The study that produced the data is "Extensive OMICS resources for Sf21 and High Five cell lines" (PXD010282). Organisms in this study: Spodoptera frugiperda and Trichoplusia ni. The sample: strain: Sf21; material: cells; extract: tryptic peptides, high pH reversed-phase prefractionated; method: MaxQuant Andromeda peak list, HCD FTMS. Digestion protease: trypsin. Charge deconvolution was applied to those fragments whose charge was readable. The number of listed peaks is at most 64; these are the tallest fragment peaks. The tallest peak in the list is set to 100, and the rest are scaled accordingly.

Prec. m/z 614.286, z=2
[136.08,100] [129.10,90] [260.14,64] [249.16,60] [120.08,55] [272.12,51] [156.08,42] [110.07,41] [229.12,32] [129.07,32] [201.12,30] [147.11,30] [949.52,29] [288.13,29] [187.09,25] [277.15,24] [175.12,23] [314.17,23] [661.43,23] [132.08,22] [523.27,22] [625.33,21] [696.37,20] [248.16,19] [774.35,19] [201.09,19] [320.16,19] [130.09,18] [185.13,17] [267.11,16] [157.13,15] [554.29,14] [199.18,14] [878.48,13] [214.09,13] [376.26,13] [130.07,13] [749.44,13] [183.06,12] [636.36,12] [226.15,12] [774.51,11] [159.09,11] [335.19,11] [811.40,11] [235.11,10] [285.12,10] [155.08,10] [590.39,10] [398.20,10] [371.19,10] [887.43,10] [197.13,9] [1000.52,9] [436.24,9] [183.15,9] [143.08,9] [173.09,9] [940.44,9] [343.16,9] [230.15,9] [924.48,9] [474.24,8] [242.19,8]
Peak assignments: 260.14 [a2]; 156.08 [y1]; 110.07 [immonium H]; 288.13 [b2]; 267.11 [y2-H2O]; 159.09 [immonium W]; 811.40 [y8]; 285.12 [y2]; 398.20 [y3]; 940.44 [y9]
Match: TWEGGVEALEH (leaning, 70%)
Measured neutral mass: 1226.557 Da